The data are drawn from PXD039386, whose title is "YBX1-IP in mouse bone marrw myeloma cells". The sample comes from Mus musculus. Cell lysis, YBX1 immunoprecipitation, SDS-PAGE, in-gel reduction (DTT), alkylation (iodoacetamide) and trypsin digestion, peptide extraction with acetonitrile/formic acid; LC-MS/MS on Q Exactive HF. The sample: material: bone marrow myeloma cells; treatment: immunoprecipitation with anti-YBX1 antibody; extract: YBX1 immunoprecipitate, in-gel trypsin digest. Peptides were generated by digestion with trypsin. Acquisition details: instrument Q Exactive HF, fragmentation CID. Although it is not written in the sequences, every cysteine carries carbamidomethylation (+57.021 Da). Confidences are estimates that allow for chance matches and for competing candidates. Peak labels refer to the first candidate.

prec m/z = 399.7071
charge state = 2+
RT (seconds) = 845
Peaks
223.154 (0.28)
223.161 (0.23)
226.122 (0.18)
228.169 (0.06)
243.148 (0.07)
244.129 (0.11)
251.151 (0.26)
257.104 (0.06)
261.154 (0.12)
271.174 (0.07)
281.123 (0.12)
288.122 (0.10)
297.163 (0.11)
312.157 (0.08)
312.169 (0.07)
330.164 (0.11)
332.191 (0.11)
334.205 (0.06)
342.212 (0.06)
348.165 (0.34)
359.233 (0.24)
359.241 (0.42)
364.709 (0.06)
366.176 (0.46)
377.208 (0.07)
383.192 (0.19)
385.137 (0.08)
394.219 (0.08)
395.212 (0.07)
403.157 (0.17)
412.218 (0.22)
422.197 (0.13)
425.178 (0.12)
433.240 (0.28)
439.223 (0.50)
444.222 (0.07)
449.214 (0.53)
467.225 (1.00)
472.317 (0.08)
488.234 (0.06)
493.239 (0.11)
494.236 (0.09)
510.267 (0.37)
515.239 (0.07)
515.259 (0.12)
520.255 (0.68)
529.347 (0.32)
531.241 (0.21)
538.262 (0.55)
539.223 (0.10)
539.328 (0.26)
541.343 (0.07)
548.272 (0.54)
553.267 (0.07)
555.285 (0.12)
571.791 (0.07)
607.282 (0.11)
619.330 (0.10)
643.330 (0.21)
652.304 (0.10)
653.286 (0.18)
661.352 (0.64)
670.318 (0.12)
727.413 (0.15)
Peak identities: y2 +NK = 261.154, y3 +A = 332.191, y4 +T = 433.240, y5 +D = 548.272, y6 +I = 661.352, b2 +HI = 251.151, b3 +D = 366.176, b4 +T = 467.225, b5 +A = 538.262, b6 +N = 652.304, y2-NH3 = 244.129, y5-NH3 = 531.241, y6-H2O = 643.330, b3-H2O = 348.165, b4-H2O = 449.214, b5-H2O = 520.255, a2 = 223.154, a5 = 510.267, internal-IDT-H2O = 312.157, internal-IDT = 330.164
Hits:
1. HIDTANK	99%
Modifications: none | Molecular formula: C33H55N11O12 | Calculated monoisotopic mass: 797.4032 Da | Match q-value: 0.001 | Organism: Mus musculus | Precursor neutral mass: 797.400 Da